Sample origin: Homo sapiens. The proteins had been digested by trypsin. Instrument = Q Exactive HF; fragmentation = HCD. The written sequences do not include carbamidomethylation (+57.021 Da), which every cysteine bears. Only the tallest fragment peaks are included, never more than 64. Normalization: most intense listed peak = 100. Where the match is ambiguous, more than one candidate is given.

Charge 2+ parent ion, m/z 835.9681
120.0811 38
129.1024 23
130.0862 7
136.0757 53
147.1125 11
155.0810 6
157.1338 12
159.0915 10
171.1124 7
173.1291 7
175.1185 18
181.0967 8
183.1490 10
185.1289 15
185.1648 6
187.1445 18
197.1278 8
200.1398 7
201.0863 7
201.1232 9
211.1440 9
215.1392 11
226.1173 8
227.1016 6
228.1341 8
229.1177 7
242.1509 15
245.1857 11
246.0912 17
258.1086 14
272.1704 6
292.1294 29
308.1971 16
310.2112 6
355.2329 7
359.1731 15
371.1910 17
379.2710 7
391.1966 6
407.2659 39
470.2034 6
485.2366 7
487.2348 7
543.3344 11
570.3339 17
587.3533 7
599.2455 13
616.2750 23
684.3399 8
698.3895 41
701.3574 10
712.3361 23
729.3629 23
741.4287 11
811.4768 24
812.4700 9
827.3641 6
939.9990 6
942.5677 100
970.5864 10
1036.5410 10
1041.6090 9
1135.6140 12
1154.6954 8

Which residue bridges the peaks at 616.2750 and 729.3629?
The residue mass of leucine or isoleucine (L/I) is 113.0841, which matches the gap of 113.0879.

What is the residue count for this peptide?
14 residues long.

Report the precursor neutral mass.
The neutral mass is 1669.922 Da, from (m/z − 1.00728) × 2.

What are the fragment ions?
y2+ 245.1857, y8+ 942.5677, b2+ 246.0912, b3+ 359.1731, b4+ 487.2348, b5+ 616.2750, b6+ 729.3629, b9+ 1036.5410, b10+ 1135.6140, y3-H2O+ 355.2329, b4-NH3+ 470.2034, b5-NH3+ 599.2455, b6-NH3+ 712.3361, int IPP 308.1971, int PLV 310.2112, int LQE 371.1910, int VYQ 391.1966, int PPLV 407.2659, int NLQE 485.2366, int PPLVYQ 698.3895, Y immonium 136.0757

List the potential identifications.
- MNLQEIPPLVYQLL: 0.99